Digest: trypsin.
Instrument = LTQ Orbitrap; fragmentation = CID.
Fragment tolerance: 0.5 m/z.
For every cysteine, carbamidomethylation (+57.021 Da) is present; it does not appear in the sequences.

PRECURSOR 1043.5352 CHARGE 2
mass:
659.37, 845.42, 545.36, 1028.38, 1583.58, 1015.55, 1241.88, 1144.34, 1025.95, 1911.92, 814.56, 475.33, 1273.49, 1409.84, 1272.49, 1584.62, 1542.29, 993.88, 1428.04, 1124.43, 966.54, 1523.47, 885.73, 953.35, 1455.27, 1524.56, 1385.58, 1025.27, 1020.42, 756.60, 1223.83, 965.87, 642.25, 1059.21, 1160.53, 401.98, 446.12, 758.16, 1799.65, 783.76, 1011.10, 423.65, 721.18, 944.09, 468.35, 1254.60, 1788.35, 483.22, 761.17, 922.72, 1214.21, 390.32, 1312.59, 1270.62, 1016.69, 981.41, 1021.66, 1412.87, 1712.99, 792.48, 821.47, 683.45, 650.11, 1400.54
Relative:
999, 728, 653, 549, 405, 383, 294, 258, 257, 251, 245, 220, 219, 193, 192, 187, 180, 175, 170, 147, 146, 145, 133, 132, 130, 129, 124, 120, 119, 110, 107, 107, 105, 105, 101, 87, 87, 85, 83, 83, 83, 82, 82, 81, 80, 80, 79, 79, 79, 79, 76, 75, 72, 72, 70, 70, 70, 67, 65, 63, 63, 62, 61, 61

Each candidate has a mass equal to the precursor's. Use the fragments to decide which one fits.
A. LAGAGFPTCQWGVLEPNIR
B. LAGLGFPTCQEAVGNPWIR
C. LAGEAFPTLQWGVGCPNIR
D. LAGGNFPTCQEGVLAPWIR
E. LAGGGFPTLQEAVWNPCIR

Candidate E: LAGGGFPTLQEAVWNPCIR. Matched fragment ions of the b and y series: 3 for A, 2 for B, 9 for C, 5 for D and 16 for E.

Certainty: confident, 99%
Marked peaks:
* 475.33 = a6
* 545.36 = y4
* 642.25 = y5-17
* 659.37 = y5
* 683.45 = b8-18
* 792.48 = y13^2
* 814.56 = b9
* 845.42 = y6
* 1015.55 = y8
* 1016.69 = y8 13C
* 1223.83 = b13-18
* 1241.88 = b13
* 1254.60 = y10-18
* 1272.49 = y10
* 1385.58 = y11
* 1409.84 = b14-18
* 1583.58 = y13
* 1584.62 = y13 13C
* 1712.99 = y14-18
* 1911.92 = b18